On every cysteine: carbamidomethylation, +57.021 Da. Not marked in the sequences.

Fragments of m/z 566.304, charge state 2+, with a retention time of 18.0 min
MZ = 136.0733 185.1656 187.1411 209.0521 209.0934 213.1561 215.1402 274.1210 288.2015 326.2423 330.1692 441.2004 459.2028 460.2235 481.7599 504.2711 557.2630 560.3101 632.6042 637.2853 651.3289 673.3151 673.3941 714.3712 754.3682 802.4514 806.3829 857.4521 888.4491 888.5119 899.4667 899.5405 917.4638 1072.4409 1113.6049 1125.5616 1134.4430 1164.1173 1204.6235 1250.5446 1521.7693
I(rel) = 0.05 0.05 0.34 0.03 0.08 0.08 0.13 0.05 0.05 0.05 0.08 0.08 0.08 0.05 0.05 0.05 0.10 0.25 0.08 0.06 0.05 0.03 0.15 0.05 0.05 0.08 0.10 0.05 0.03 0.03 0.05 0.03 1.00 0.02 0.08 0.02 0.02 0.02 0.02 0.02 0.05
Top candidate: TIDELSANLR, very high, 99%
PTMs: none
Formula: C47H82N14O18
Calculated monoisotopic mass: 1130.5932 Da
Backbone bonds with an ion: 5 of 9
Residues whose order the peaks leave open: T1-I2, S6-N8, L9-R10
Peak assignments:
| m/z | ion |
|---|---|
| 187.1411 | a2 |
| 215.1402 | b2 |
| 288.2015 | y2 |
| 330.1692 | b3 |
| 441.2004 | b4-H2O |
| 459.2028 | b4 |
| 560.3101 | y5 |
| 673.3941 | y6 |
| 802.4514 | y7 |
| 899.4667 | y8-H2O |
| 917.4638 | y8 |

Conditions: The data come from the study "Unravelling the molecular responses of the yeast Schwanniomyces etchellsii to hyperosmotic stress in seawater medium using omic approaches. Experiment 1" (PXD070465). Sample details: organism: Schwanniomyces etchellsii; strain: CECT 11406; material: yeast cells. Enzyme: trypsin. Spectra from TripleTOF 6600+.